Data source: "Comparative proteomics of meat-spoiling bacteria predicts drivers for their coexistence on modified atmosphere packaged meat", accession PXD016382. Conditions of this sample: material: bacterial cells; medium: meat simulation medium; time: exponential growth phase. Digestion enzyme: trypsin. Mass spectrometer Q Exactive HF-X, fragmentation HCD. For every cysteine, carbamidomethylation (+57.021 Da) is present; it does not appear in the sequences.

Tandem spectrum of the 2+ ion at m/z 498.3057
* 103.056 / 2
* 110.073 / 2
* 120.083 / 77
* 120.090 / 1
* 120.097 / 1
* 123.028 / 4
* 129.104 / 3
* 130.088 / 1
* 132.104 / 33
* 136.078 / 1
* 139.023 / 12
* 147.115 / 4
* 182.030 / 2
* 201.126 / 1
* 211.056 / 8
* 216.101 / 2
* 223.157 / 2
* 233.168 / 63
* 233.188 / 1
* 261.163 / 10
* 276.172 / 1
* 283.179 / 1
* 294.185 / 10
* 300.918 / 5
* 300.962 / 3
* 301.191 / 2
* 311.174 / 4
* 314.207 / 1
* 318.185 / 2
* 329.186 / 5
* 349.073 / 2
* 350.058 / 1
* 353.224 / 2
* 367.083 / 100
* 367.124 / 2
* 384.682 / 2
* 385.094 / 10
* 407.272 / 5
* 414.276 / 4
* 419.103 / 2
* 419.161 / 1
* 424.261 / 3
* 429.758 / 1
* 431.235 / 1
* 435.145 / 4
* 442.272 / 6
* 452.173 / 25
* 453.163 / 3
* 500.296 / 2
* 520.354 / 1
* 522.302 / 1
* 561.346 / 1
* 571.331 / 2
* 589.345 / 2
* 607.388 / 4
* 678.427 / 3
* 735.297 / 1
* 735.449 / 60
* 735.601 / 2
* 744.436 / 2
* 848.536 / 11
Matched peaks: 147.115 = y1, 294.185 = y2, 407.272 = y3, 520.354 = y4, 607.388 = y5, 678.427 = y6, 735.449 = y7, 848.536 = y8, 261.163 = b2, 318.185 = b3, 589.345 = b6, 129.104 = y1-H2O, 130.088 = y1-NH3, 276.172 = y2-H2O, 571.331 = b6-H2O, 233.168 = a2, 561.346 = a6, 201.126 = int. SL, 216.101 = int. GAS, 329.186 = int. LGAS, 120.083 = imm. F
Proposed sequence: FLGASLLFK, probability 0.99
Formula: C50H78N10O11
Calculated monoisotopic mass: 994.5852 Da
Bond coverage: 8 of 8
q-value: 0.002
Precursor neutral mass: 994.597 Da
Specificity: one end was not made by the enzyme